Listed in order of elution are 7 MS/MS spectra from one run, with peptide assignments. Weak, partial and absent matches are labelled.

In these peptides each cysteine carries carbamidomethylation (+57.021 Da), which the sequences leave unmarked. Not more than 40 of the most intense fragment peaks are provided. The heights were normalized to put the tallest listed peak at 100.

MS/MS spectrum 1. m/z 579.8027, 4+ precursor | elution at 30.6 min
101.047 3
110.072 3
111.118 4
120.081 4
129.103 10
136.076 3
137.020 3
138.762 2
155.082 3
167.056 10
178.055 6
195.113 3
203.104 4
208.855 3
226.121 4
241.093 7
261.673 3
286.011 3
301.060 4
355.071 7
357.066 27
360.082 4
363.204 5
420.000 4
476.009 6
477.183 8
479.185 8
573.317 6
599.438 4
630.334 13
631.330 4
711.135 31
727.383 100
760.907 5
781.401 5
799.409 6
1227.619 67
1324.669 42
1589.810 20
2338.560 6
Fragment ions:
573.32  y5
630.33  y6
727.38  y7
1227.62  b11
1324.67  b12
1589.81  b15
781.40  y8-NH3
363.20  b6-NH3²⁺
155.08  int(PG)
195.11  int(PP)
226.12  int(APG)
120.08  imm F
Proposed sequence: KVNPFRPGDSEPPPAPGAQRAQ, tentative, 60%

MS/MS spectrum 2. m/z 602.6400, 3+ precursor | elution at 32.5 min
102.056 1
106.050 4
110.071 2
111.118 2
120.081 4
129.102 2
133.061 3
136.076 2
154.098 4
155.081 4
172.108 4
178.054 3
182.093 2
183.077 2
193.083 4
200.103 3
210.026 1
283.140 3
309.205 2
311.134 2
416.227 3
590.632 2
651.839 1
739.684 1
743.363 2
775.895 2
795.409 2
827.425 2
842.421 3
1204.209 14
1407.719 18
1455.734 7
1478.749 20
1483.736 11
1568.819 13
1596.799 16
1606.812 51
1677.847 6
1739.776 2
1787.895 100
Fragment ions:
106.05  y1
193.08  y2
1407.72  y13
1478.75  y14
1606.81  y16
1677.85  y17
200.10  b2
182.09  b2-H2O
183.08  b2-NH3
311.13  b4-NH3
1483.74  b15-NH3
1596.80  b16-NH3
842.42  b17-NH3²⁺
172.11  a2
155.08  int(PG)
120.08  imm F
Proposed sequence: QAGAAGSRMNFRPGVLSS, fairly confident, 90%

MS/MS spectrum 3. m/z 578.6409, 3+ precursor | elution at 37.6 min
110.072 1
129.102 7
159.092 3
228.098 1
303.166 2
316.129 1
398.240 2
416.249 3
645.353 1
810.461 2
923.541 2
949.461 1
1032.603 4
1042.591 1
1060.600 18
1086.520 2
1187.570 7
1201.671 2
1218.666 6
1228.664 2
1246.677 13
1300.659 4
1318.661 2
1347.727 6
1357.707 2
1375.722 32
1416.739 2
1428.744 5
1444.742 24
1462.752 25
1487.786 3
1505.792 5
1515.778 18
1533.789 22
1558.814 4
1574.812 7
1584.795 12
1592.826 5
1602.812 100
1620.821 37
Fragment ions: -
Proposed sequence: no confident match

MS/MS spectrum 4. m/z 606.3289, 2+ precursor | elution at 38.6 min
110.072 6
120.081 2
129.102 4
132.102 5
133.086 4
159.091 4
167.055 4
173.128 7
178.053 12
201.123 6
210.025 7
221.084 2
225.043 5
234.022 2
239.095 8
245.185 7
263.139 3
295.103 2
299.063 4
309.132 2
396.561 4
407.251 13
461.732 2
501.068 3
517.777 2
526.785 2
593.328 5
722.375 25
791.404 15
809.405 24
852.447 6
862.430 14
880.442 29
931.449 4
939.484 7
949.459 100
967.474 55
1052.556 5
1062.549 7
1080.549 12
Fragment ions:
132.10  y1
245.19  y2
407.25  b3
593.33  b4
722.38  b5
809.41  b6
880.44  b7
967.47  b8
1080.55  b9
862.43  b7-H2O
949.46  b8-H2O
1062.55  b9-H2O
852.45  a7
939.48  a8
1052.56  a9
173.13  int(SL-CO)
201.12  int(SL)
110.07  imm H
159.09  imm W
Proposed sequence: RIHWESASLL, confident, 98%

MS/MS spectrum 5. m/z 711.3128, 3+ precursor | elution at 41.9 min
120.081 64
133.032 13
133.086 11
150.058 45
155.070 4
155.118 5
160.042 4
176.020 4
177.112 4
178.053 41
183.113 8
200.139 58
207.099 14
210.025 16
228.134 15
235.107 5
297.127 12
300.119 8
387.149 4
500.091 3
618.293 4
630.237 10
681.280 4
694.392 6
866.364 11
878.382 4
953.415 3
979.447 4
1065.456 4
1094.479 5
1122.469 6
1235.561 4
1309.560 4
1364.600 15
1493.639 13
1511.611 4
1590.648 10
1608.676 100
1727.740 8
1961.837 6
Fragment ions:
150.06  y1
297.13  y2
228.13  b2
953.42  b9-NH3
200.14  a2
300.12  int(PSD)
387.15  int(PSDS)
630.24  int(PSDSQD)
120.08  imm F
Proposed sequence: NLPSDSQDLGQHGLEEDFM, tentative, 60%

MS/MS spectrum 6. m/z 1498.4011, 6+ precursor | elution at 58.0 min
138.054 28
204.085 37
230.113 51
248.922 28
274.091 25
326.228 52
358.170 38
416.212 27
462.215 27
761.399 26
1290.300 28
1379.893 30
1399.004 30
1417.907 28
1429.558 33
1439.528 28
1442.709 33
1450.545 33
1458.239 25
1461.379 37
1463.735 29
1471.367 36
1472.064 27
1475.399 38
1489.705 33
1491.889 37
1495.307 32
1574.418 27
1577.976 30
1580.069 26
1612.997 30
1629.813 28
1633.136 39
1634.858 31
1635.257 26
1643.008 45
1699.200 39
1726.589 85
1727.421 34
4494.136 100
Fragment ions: -
Proposed sequence: no confident match

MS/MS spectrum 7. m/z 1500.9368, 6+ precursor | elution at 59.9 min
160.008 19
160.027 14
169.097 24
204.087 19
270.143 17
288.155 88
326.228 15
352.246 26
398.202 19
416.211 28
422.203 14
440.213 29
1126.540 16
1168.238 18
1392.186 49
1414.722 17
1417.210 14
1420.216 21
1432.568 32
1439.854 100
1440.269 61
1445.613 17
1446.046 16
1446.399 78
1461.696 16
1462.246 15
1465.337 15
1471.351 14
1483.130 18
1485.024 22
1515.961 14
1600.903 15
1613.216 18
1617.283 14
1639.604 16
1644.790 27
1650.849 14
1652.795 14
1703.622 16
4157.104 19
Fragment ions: -
Proposed sequence: unassigned

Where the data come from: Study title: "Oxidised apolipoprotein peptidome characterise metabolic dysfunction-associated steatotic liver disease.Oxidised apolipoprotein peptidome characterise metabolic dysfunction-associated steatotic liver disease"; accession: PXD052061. Material from Homo sapiens was analysed. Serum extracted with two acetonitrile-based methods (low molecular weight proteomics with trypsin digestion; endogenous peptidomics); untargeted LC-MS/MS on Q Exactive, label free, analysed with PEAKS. Experimental condition: material: serum. Digestion enzyme: none used. Measurements were performed with Q Exactive as the instrument.